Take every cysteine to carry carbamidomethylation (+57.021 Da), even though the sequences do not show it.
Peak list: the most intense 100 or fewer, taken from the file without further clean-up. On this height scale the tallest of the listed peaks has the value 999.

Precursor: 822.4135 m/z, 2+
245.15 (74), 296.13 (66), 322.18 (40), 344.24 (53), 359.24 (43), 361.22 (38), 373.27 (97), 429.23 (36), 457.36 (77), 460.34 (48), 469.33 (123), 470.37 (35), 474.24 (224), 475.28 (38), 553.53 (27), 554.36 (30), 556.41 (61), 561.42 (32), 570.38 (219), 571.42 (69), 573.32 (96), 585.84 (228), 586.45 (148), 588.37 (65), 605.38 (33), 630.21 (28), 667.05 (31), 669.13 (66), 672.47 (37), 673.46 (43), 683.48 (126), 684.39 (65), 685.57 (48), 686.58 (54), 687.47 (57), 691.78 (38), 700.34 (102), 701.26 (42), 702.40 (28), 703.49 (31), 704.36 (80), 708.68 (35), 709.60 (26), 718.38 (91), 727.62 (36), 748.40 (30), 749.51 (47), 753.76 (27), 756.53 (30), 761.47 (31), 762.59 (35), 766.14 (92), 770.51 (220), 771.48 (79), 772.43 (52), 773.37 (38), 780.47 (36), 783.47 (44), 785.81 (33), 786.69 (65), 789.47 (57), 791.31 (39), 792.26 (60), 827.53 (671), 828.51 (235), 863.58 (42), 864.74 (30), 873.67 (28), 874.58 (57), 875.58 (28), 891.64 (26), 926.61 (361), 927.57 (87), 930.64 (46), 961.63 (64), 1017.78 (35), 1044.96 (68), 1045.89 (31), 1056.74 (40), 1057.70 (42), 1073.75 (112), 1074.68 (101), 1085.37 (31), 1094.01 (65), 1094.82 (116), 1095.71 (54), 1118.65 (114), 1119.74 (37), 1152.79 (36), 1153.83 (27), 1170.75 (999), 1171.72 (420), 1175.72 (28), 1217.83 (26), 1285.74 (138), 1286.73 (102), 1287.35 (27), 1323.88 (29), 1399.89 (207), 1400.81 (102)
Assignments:
322.18 → y2
469.33 → y3
570.38 → y4
683.48 → y5
770.51 → y6
827.53 → y7
926.61 → y8
1073.75 → y9
1170.75 → y10
585.84 → y10++
1285.74 → y11
1399.89 → y12
766.14 → y13++
245.15 → b2
359.24 → b3
474.24 → b4
718.38 → b6
874.58 → b8
961.63 → b9
1175.72 → b11
1152.79 → y10-H2O
554.36 → b5-NH3
789.47 → a7
700.34 → b6-H2O or y12++
470.37 → y3 13C
475.28 → b4 13C
684.39 → y5 13C
771.48 → y6 13C
828.51 → y7 13C
875.58 → b8 13C
927.57 → y8 13C
1153.83 → y10-H2O 13C
1171.72 → y10 13C
1286.73 → y11 13C
1400.81 → y12 13C
What it could be:
* IMNDPFVGSLTFFR (confidence 99%)
Calculated monoisotopic mass: 1642.8177 Da | Precursor mass error: -3.2 ppm | Intensity explained: 64% | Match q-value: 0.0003 | Protein's organism: Mesomycoplasma hyopneumoniae | Order not fixed by the main ion series: F13-R14

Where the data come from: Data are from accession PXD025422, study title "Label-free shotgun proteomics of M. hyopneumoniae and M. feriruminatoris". Species listed for the study: Mesomycoplasma hyopneumoniae 232 and Mycoplasma feriruminatoris. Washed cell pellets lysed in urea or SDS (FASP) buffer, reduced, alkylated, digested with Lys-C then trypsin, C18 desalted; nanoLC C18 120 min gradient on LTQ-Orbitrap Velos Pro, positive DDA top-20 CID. Enzymatic digestion was performed using trypsin. MS instrument: LTQ Orbitrap Velos | fragmentation: CID. The fragment scans are low resolution (about ±0.5 m/z).